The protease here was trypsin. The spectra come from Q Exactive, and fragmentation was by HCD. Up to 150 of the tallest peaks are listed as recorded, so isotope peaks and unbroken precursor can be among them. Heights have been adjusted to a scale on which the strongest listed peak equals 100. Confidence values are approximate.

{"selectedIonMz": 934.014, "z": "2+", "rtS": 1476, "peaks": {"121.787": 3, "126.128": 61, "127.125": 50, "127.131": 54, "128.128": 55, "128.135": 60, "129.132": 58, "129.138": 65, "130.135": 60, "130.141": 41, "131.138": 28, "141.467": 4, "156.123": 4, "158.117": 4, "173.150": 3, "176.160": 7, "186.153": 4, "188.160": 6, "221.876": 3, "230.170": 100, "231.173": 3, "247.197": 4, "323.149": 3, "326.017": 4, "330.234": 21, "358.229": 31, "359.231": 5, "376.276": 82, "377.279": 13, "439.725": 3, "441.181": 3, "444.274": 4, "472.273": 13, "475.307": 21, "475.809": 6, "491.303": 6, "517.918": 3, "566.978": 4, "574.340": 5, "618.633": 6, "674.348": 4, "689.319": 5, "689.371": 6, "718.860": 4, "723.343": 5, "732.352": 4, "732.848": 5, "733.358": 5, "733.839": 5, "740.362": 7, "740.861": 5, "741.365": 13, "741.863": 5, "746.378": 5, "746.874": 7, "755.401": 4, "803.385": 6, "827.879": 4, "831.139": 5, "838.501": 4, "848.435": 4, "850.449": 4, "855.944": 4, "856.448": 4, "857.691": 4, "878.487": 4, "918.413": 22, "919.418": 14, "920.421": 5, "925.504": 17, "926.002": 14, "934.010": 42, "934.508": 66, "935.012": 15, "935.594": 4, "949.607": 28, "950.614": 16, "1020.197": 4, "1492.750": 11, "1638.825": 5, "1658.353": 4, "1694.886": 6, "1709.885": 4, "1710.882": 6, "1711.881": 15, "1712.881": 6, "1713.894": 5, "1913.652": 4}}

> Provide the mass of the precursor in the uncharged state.
The calculation (m/z − 1.00728) × 2 returns 1866.013 Da.

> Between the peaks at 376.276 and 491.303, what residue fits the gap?
Taking the difference yields 115.027, in agreement with aspartate (D), residue mass 115.027.

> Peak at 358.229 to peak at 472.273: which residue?
Measured gap 114.044 versus residue mass 114.043: a match to asparagine (N).

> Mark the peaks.
376.28 is y1+, 491.30 is y2+, 949.61 is y4+, 475.31 is y4++, 755.40 is y8++, 358.23 is b1+, 472.27 is b2+, 674.35 is b3+, 803.39 is b4+, 918.41 is b5+, 746.38 is b8++, 689.37 is y7-H2O++, 330.23 is a1+, 444.27 is a2+, 925.50 is precursor-NH3++, 934.01 is precursor++, 574.34 is int. DTK(tmt), 230.17 is intact tag, 126.13 is reporter ion, 127.13 is reporter ion, 127.13 is reporter ion, 128.13 is reporter ion, 128.14 is reporter ion, 129.13 is reporter ion, 129.14 is reporter ion, 130.14 is reporter ion, 130.14 is reporter ion, 131.14 is reporter ion, 231.17 is intact tag M+1, 359.23 is b1+ M+1, 377.28 is y1+ M+1, 475.81 is y4++ M+1, 746.87 is b8++ M+1, 919.42 is b5+ M+1, 920.42 is b5+ M+2, 926.00 is precursor-NH3++ M+1, 934.51 is precursor++ M+1, 935.01 is precursor++ M+2, 950.61 is y4+ M+1

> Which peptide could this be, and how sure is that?
(tmt)-QNW(ox)EDTK(tmt)DK(tmt) (90%)